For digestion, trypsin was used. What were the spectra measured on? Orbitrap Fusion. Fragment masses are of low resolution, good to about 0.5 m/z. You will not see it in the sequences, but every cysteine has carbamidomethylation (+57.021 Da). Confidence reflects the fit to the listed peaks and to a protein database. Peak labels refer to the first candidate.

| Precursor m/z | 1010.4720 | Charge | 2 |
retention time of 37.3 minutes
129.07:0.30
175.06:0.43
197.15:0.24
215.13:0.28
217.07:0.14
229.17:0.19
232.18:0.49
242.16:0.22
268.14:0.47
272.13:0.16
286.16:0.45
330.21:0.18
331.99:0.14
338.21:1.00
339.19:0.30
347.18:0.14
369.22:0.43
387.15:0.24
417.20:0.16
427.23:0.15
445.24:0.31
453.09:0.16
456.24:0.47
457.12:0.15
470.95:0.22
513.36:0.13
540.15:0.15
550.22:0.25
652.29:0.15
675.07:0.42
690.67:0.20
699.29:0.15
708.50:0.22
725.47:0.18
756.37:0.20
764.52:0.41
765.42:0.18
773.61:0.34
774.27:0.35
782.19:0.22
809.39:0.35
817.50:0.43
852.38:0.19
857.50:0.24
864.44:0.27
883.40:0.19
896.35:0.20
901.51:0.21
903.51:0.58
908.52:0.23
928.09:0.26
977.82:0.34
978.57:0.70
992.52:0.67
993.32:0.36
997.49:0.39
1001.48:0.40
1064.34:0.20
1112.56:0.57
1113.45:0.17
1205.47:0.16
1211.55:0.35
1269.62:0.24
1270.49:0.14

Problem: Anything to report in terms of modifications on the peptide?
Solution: Affirmative: acetylation on the N-terminus.

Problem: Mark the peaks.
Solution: 175.06 y1 | 708.50 y6 | 997.49 y9 | 1112.56 y10 | 1211.55 y11 | 675.07 y12++ | 725.47 y13++ | 817.50 y15++ | 903.51 y17++ | 215.13 b2 | 286.16 b3 | 387.15 b4 | 908.52 b9 | 197.15 b2-H2O | 268.14 b3-H2O | 369.22 b4-H2O | 456.24 b5-H2O | 809.39 y7 or b8 | 1001.48 p-H2O++ | 457.12 b5-H2O isotope | 1113.45 y10 isotope

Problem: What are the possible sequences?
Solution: [+42.0106]-ATATSPTHVDSTTSGNQFR
Estimated probability: 99%

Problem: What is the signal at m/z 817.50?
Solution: m/z 817.50, ion y15++, the last 15 residues (SPTHVDSTTSGNQFR), charge 2+.

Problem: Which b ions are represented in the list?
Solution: b2, b3, b4 and b9.